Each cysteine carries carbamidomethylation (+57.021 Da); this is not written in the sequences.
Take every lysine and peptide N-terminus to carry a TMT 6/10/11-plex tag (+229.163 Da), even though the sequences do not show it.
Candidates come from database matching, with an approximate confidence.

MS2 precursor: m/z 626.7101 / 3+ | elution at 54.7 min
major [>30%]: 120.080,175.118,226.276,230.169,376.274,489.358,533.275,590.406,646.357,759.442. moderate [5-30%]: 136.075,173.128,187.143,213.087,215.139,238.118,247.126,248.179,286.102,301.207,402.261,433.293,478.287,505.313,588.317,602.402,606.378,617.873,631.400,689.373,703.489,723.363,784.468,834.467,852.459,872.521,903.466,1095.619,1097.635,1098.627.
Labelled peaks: 376.274: y1, 489.358: y2, 590.406: y3, 703.489: y4, 533.275: b3, 646.357: b4, 759.442: b5, 872.521: b6, 187.143: internal-IT-CO, 215.139: internal-IT, 230.169: cleaved tag
Candidate sequences:
- SSELIITDSITLK (confidence 99%)
Modifications: only the fixed ones
Elemental formula: C78[13C]8H150N16[15N]2O27
Calculated monoisotopic mass: 1877.1127 Da
Protein: Dual specificity protein kinase TTK (TTK, P33981)
Protein positions: 345-357
Organism: Homo sapiens
Neutral mass: 1877.108 Da

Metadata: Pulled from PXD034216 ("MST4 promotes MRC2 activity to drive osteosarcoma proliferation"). The sample was obtained from Homo sapiens. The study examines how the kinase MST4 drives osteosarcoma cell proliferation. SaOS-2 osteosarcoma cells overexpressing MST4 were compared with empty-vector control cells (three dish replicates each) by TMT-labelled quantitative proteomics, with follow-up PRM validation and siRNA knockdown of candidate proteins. The sample: strain: SaOS-2; material: osteosarcoma cells; tmt mix: MST4 overexpression and empty vector control, three replicates each. Proteins were digested with trypsin. MS2 spectra: HCD, acquired on Orbitrap Fusion.